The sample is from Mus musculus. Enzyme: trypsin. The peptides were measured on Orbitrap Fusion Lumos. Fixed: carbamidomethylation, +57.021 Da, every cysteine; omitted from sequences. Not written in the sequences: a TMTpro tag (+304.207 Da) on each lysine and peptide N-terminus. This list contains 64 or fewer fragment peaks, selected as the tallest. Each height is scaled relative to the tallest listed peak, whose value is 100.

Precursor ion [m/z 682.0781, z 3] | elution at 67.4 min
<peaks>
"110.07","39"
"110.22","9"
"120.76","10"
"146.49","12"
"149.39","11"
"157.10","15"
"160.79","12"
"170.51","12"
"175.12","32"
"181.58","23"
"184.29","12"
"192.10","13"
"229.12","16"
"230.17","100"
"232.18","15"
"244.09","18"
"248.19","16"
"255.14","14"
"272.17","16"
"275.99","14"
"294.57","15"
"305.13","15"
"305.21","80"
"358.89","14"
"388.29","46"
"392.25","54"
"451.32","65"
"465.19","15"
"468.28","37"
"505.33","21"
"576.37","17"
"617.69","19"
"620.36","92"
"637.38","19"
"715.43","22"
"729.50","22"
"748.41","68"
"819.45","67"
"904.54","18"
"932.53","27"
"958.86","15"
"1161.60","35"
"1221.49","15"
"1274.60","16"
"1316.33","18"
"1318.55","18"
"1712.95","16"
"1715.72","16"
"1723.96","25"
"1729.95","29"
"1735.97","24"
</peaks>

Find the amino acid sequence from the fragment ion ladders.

Precursor m/z 682.0781 at 3+ works out to 2043.212 Da neutral mass.

Reading from the N-terminal end, the b series starts at a proton (1.007):
b1 392.25: +391.24 = S with the terminal +304.21
b2 505.33: +113.08 = L/I
b3 620.36: +115.03 = D
b4 748.41: +128.05 = Q
b5 819.45: +71.04 = A
b6 932.53: +113.08 = L/I
b8 1161.60: +229.07 = a gap (could be D + N, in either order)
MH+ - H2O - last b ion: 864.61 = a mass that would fit K(+304.21) + K(+304.21)

Combined: SLDQAL(229.07 Da)(864.61 Da). These steps give only the mass of each gap. Leu and Ile weigh the same, so both are written L.

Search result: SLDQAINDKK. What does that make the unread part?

229.07: ND, 229.070 by calculation
864.61: K(+304.21)K(+304.21), 864.604 by calculation
Peptide mass: 2043.215 Da (calculated).

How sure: confident, 99%
Explained peaks: 451.32 y1, 392.25 b1, 505.33 b2, 620.36 b3, 748.41 b4, 819.45 b5, 932.53 b6, 1161.60 b8, 904.54 a6, 305.21 intact tag